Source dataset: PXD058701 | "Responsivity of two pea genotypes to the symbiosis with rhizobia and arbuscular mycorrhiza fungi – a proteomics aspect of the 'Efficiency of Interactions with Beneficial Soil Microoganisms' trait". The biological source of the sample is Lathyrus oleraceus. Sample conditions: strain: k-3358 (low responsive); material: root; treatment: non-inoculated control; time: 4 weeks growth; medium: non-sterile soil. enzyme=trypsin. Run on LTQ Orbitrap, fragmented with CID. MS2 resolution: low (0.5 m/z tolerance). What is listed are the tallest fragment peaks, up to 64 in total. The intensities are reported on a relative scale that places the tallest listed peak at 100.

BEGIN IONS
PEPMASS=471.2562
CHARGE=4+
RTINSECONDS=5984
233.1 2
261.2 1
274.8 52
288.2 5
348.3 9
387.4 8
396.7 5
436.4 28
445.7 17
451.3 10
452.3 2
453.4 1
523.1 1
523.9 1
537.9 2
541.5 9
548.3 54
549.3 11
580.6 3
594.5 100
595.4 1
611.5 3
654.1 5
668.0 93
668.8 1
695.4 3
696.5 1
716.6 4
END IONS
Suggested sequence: LFVLDHHDPLFPYLR
Confidence in the match: 99%
Modifications: none
Chemical formula: C92H132N22O21
Precursor error: +1.0 ppm
Intensity explained: 87%
Backbone bonds with an ion: 6 of 14
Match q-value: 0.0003
Stretches of unproven order: L1-F2, V3-P9, L14-R15
Matched peaks:
y_4++ 274.8
y_2 288.2
y_5++ 348.3
b_10+++ 396.7
b_11+++ 445.7
y_3 451.3
y_3 isotope 452.3
b_9++ 537.9
y_13+++ 541.5
y_4 548.3
y_4 isotope 549.3
b_10++ 594.5
b_11++ 668.0
y_5 695.4
y_5 isotope 696.5
b_12++ 716.6